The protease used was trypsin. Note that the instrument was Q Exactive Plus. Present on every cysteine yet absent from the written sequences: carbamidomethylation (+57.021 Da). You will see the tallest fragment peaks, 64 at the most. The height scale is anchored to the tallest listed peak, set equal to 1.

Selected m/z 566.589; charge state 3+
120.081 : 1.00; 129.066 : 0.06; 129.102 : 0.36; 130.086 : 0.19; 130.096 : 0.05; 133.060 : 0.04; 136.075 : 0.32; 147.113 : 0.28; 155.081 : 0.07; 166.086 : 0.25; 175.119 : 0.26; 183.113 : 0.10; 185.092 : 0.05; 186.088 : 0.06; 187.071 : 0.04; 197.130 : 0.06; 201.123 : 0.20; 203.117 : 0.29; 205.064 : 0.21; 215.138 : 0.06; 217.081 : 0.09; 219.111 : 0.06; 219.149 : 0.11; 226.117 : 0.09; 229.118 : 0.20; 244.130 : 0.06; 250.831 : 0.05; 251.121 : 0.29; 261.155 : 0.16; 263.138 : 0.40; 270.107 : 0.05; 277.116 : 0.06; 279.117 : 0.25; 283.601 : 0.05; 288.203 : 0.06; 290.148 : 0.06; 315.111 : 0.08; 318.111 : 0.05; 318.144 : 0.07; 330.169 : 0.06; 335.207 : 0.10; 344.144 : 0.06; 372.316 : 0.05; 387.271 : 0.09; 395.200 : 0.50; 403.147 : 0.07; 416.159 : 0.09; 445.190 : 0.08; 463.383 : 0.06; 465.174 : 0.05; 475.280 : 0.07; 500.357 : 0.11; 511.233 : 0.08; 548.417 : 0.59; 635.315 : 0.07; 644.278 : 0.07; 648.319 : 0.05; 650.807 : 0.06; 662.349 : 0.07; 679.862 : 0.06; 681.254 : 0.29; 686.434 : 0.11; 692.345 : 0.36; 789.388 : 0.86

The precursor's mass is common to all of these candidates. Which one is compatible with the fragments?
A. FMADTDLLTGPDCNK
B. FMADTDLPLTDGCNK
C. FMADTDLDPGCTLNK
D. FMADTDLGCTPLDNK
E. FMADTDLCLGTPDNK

Option C: FMADTDLDPGCTLNK.

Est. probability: 99%
What each peak is:
| m/z | ion |
|---|---|
| 120.081 | immonium F |
| 129.102 | y1-H2O |
| 130.086 | y1-NH3 |
| 147.113 | y1 |
| 155.081 | int. PG |
| 187.071 | int. AD |
| 197.130 | int. TL-H2O |
| 201.123 | int. DL-CO |
| 215.138 | int. TL |
| 217.081 | int. DT |
| 229.118 | int. DL |
| 244.130 | y2-NH3 |
| 251.121 | a2 |
| 261.155 | y2 |
| 270.107 | int. DPG |
| 279.117 | b2 |
| 315.111 | int. PGC |
| 318.111 | int. MAD |
| 344.144 | int. DLD |
| 395.200 | y7++ |
| 403.147 | int. ADTD |
| 416.159 | int. PGCT |
| 445.190 | int. DTDL |
| 465.174 | b4 |
| 475.280 | y4 |
| 635.315 | y5 |
| 681.254 | b6 |
| 692.345 | y6 |
| 789.388 | y7 |